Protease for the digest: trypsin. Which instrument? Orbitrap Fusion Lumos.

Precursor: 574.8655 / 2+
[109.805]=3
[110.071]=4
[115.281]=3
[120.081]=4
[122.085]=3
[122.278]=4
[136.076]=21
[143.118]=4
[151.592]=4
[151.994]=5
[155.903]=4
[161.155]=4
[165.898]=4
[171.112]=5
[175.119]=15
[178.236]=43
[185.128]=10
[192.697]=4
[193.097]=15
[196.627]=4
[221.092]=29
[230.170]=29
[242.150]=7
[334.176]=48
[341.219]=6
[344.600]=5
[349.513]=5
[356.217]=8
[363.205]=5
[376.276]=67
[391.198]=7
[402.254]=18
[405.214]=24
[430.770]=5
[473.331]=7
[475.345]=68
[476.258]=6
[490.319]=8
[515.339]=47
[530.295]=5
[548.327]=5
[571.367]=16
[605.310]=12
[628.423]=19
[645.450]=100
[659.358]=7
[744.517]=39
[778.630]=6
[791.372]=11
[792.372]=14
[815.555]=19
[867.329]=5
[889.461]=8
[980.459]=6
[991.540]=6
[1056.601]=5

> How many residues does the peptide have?
Length: 9 residues.

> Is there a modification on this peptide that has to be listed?
Yes, the peptide has a TMT 6/10/11-plex tag on K9.

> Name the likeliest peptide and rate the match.
GYLAVAVVK[+229.1629]
ID confidence: 99%

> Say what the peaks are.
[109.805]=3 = n/a
[110.071]=4 = n/a
[115.281]=3 = n/a
[120.081]=4 = n/a
[122.085]=3 = n/a
[122.278]=4 = n/a
[136.076]=21 = imm Y
[143.118]=4 = AV-CO internal
[151.592]=4 = n/a
[151.994]=5 = n/a
[155.903]=4 = n/a
[161.155]=4 = n/a
[165.898]=4 = n/a
[171.112]=5 = AV internal
[175.119]=15 = n/a
[178.236]=43 = n/a
[185.128]=10 = LA internal
[192.697]=4 = n/a
[193.097]=15 = a2
[196.627]=4 = n/a
[221.092]=29 = b2
[230.170]=29 = intact tag
[242.150]=7 = AVA internal
[334.176]=48 = b3
[341.219]=6 = AVAV internal
[344.600]=5 = n/a
[349.513]=5 = n/a
[356.217]=8 = n/a
[363.205]=5 = n/a
[376.276]=67 = y1
[391.198]=7 = n/a
[402.254]=18 = n/a
[405.214]=24 = b4
[430.770]=5 = n/a
[473.331]=7 = n/a
[475.345]=68 = y2
[476.258]=6 = n/a
[490.319]=8 = n/a
[515.339]=47 = n/a
[530.295]=5 = n/a
[548.327]=5 = n/a
[571.367]=16 = n/a
[605.310]=12 = n/a
[628.423]=19 = y4-NH3
[645.450]=100 = y4
[659.358]=7 = n/a
[744.517]=39 = y5
[778.630]=6 = n/a
[791.372]=11 = n/a
[792.372]=14 = n/a
[815.555]=19 = y6
[867.329]=5 = n/a
[889.461]=8 = n/a
[980.459]=6 = n/a
[991.540]=6 = n/a
[1056.601]=5 = n/a